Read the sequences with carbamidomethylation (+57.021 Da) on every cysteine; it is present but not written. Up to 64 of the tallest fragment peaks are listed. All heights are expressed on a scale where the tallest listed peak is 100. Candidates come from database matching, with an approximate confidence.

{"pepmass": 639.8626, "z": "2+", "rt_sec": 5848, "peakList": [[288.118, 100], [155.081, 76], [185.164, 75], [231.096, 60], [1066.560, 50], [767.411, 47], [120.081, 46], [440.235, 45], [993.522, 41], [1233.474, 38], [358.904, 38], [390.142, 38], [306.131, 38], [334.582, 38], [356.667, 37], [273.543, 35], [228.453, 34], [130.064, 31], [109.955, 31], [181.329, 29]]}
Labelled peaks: y4 440.235, y7 767.411, y10 1066.560, a2 185.164
Proposed peptide: LVEGLVLDHGAR
Posterior probability: 90%
Modifications: none; Share of listed intensity explained: 23%; Bonds covered: 3 of 11

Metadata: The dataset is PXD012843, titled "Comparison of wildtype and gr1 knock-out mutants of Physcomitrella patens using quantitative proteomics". Biological source: Physcomitrium patens. Conditions of this sample: material: protonema; treatment: high light; time: 1 h; mixed genotypes: wild type background (plastid roGFP2 sensor line) and gr1 knockout. For digestion, trypsin was used. Acquisition details: instrument Q Exactive, fragmentation HCD.